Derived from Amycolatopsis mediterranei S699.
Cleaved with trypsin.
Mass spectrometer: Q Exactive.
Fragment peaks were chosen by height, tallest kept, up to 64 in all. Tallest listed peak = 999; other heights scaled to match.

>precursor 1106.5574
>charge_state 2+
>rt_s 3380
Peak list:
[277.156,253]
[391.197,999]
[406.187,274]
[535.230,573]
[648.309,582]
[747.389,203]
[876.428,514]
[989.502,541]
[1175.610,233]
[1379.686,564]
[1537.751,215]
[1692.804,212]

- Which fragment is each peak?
  406.187 [y3 +AC(cam)R] | 535.230 [y4 +E] | 648.309 [y5 +I] | 747.389 [y6 +V] | 876.428 [y7 +E] | 989.502 [y8 +L] | 1175.610 [y10 +SV] | 1379.686 [y12 +GF] | 1537.751 [y14 +GT] | 277.156 [b2 +IY] | 391.197 [b3 +N]

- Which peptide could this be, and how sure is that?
  #1 IYNLGNGTGFSVLEVIEAC(cam)R 99%

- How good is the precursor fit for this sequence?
  Against the calculated m/z of 1106.5570, the error is +0.4 ppm.

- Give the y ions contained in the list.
  y3, y4, y5, y6, y7, y8, y10, y12 and y14.

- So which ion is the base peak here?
  m/z: 391.197 | Ion: b3 | Description: the first 3 residues (IYN), charge 1+